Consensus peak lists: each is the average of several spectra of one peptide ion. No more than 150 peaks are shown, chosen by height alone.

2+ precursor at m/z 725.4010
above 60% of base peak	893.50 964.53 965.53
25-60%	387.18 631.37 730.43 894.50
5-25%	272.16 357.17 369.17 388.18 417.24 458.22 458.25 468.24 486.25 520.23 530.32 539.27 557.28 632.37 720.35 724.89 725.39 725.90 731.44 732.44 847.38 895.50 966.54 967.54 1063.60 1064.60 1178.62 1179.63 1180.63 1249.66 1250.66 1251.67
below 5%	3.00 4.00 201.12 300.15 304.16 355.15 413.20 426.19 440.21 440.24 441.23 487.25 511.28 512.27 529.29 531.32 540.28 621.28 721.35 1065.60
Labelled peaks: 304.16 y2 +ER, 417.24 y3 +L, 530.32 y4 +I, 631.37 y5 +T, 730.43 y6 +V, 893.50 y7 +Y, 964.53 y8 +A, 1063.60 y9 +V, 1178.62 y10 +D, 1249.66 y11 +A, 201.12 b2 +SL, 272.16 b3 +A, 387.18 b4 +D, 486.25 b5 +V, 557.28 b6 +A, 720.35 b7 +Y, 369.17 b4-H2O, 468.24 b5-H2O, 539.27 b6-H2O, 458.25 a5, 529.29 a6, 725.39 parent(2+), 300.15 int. LAD, 357.17 int. ADVA, 388.18 b4 isotope, 487.25 b5 isotope, 531.32 y4 isotope, 540.28 b6-H2O isotope, 632.37 y5 isotope, 721.35 b7 isotope, 725.90 parent(2+) isotope, 731.44 y6 isotope, 732.44 y6 2nd isotope, 894.50 y7 isotope, 895.50 y7 2nd isotope, 965.53 y8 isotope, 966.54 y8 2nd isotope, 967.54 y8 3rd isotope, 1064.60 y9 isotope, 1065.60 y9 2nd isotope, 1179.63 y10 isotope, 1180.63 y10 2nd isotope, 1250.66 y11 isotope, 1251.67 y11 2nd isotope
Likeliest peptide: SLADVAYVTILER (very strong, 99%)
PTMs: none
Monoisotopic mass: 1448.7875 Da
Explained intensity: 93%
Bond coverage: 10 of 12
Protein match: Protein IN2-1 (IN2-1, P49248)
Location: 177-189
Protein's organism: Zea mays
Order not fixed by the main ion series: S1-L2, E12-R13

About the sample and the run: This sample is of Zea mays origin. Precursor fragmentation: CID.